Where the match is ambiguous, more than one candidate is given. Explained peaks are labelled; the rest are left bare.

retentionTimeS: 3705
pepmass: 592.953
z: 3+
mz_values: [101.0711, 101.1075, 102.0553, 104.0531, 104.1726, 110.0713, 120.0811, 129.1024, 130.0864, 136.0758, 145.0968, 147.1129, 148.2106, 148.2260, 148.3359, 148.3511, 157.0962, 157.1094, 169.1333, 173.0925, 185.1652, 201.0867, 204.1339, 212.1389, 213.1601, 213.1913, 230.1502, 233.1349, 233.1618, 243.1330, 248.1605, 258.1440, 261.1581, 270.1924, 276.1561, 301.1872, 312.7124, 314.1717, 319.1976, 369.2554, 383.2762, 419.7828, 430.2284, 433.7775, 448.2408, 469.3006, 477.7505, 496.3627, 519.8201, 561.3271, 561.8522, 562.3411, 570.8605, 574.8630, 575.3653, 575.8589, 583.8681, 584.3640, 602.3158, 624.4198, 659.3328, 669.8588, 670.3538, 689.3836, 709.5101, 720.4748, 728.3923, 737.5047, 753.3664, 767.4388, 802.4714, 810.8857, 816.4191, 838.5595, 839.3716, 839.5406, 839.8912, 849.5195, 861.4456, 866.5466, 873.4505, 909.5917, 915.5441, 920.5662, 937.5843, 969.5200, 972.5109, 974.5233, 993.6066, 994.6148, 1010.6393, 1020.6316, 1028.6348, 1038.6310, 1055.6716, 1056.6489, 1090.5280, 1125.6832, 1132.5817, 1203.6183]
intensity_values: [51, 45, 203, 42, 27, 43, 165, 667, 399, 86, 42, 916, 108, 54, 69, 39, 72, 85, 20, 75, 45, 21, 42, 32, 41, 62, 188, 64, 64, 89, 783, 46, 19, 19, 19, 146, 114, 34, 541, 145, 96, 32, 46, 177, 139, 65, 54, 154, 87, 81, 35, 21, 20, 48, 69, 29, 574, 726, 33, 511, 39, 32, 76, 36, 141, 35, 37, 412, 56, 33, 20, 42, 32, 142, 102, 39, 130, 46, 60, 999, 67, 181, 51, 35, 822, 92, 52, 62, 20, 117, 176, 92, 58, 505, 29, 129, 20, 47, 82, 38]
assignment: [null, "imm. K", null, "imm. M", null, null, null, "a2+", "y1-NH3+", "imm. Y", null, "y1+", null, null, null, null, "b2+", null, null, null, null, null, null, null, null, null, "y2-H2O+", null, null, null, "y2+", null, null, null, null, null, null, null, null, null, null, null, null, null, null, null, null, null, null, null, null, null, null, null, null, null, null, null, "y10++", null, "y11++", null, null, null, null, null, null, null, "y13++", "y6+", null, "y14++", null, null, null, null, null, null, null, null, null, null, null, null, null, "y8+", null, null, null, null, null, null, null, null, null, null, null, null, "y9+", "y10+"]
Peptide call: VGDGMNAYMAYRVTTK (confidence 0.99)
Chemical formula: C76H121N21O24S2; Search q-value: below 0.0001; From protein: Sorting nexin-2 (Snx2, Q9CWK8); Position in protein: 152-167; Taxon: Mus musculus; Precursor neutral mass: 1775.837 Da; Stretches of unproven order: V1-G2, G4-M5, M9-A10, Y11-T14
Probable co-eluting peptide: RLLLQLEATK [z=2] - b2+ 270.1924, y3+ 319.1976, b3+ 383.2762, y4+ 448.2408, b4+ 496.3627, y5+ 561.3271, b5+ 624.4198, y6+ 689.3836, b6+ 737.5047, y7+ 802.4714, b7+ 866.5466, b8+ 937.5843, y9+ 1028.6348, b9+ 1038.6310

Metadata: The biological source of the sample is Mus musculus. Recorded for this sample: strain: C57BL/10J; extract: SDS lysate, MED FASP LysC and trypsin digest. The digest was prepared with trypsin. Spectra were acquired by HCD fragmentation; the instrument was Q Exactive HF.